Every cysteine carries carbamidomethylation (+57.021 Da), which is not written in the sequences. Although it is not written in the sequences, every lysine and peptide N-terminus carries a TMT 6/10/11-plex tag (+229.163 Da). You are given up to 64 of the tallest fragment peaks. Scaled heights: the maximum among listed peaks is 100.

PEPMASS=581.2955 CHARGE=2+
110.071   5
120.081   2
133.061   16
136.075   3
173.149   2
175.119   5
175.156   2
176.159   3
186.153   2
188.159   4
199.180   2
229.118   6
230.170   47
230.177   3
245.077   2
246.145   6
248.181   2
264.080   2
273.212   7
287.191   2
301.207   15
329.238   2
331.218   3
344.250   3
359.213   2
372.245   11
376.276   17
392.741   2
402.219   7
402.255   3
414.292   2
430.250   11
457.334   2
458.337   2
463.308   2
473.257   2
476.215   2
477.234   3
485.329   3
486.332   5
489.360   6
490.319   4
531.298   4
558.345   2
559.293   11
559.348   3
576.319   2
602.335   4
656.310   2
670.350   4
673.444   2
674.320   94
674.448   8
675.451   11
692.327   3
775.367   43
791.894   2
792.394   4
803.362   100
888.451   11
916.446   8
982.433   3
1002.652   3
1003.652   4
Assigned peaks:
  133.061 y1+ +N
  246.145 y2+ +L
  301.207 b1+ +A
  430.250 b2+ +E
  559.293 b3+ +E
  674.320 b4+ +D
  803.362 b5+ +E
  916.446 b6+ +I
  229.118 y2-NH3+
  656.310 b4-H2O+
  273.212 a1+
  402.255 a2+
  531.298 a3+
  775.367 a5+
  888.451 a6+
  245.077 internal-ED
  230.170 tag ion
Ranked matches: {"AEEDEILN": "99%"}
Calculated monoisotopic mass: 1160.5764 Da | Precursor error: +0.1 ppm | Cleavages seen: 7 of 7 | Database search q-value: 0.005 | Order not shown by the fragments: none

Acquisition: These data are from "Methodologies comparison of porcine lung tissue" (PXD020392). Organism(s): Sus scrofa domesticus. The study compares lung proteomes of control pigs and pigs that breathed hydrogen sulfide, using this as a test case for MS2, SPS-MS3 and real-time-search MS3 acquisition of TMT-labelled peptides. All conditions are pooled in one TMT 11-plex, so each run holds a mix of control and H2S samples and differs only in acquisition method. Recorded for this sample: material: lung tissue; tmt mix: control and hydrogen sulfide inhalation lung samples; fraction: fraction 4. The digest was prepared with trypsin. The instrument in this experiment was Orbitrap Fusion Lumos; ions were fragmented by HCD.